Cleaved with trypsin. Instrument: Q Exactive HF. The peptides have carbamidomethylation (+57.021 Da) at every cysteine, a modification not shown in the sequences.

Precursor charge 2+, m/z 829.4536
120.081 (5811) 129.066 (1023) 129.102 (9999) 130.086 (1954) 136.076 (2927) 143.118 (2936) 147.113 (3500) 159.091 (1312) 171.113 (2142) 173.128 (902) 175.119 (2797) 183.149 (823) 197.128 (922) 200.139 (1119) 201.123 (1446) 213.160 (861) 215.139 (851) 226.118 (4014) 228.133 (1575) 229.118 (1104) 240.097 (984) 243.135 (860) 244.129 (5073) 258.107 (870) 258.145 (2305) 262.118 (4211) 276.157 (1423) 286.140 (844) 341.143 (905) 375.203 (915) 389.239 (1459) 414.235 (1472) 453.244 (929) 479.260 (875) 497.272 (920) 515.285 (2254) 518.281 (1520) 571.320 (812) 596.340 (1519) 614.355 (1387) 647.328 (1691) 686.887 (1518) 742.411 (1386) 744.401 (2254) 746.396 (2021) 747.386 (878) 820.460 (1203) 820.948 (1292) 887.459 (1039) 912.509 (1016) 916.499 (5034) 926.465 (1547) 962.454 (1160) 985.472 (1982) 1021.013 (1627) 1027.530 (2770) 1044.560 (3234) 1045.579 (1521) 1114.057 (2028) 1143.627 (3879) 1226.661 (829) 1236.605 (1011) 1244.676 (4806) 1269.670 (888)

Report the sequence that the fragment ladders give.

Precursor: m/z 829.4536; charge: 2+; neutral mass: 1656.893 Da.

We read the y series from the C-terminus, starting from water plus a proton (19.018):
y1 147.113: +128.095 = K
y2 276.157: +129.044 = E
y3 389.239: +113.082 = L/I
y4 518.281: +129.042 = E
y5 647.328: +129.047 = E
y6 746.396: +99.068 = V
y8 916.499: +170.103 = maybe A + V, or G + L/I; order not shown
y9 1044.560: +128.061 = Q
y10 1143.627: +99.067 = V
y11 1244.676: +101.049 = T
Gap between the last y ion and the whole peptide (MH+): 413.22 = an unassigned stretch

b ladder from the N-terminus, baseline proton = 1.007:
b2 171.113: +170.106 = maybe A + V, or G + L/I; order not shown
b3 286.140: +115.027 = D
b4 414.235: +128.095 = K
b5 515.285: +101.050 = T
b6 614.355: +99.070 = V
b7 742.411: +128.056 = Q
b9 912.509: +170.098 = maybe A + V, or G + L/I; order not shown
b ion 1269.670: +357.161 = an unassigned stretch
MH+ - H2O - last b ion: 370.22 = an unassigned stretch

Reading, N- to C-terminus: <gap 170.106>DKTVQ<gap 170.098>VEELEK (unresolved stretches are given as masses). Leu and Ile weigh the same, so both are written L.

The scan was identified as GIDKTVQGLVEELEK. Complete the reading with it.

The gap of 170.106 is GI, calculated 170.106.
The gap of 170.098 is GL, calculated 170.106.
Calculated mass 1656.893 Da; observed 1656.893 Da.

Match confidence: almost certain, 99%
Matched peaks:
| m/z | ion |
|---|---|
| 129.10 | y1-H2O |
| 130.09 | y1-NH3 |
| 143.12 | a2 |
| 147.11 | y1 |
| 171.11 | b2 |
| 173.13 | int. TV-CO |
| 200.14 | int. VQ-CO |
| 201.12 | int. TV |
| 213.16 | int. LV |
| 215.14 | int. EL-CO |
| 228.13 | int. VQ |
| 229.12 | int. ID |
| 243.14 | int. EL |
| 244.13 | int. DK |
| 258.15 | a3 |
| 276.16 | y2 |
| 286.14 | b3 |
| 389.24 | y3 |
| 414.24 | b4 |
| 497.27 | b5-H2O |
| 515.29 | b5 |
| 518.28 | y4 |
| 596.34 | b6-H2O |
| 614.36 | b6 |
| 647.33 | y5 |
| 686.89 | y12++ |
| 742.41 | b7 |
| 744.40 | y13++ |
| 746.40 | y6 |
| 820.46 | precursor-H2O++ |
| 820.95 | precursor-NH3++ |
| 912.51 | b9 |
| 916.50 | y8 |
| 1027.53 | y9-NH3 |
| 1044.56 | y9 |
| 1143.63 | y10 |
| 1226.66 | y11-H2O |
| 1244.68 | y11 |
| 1269.67 | b12 |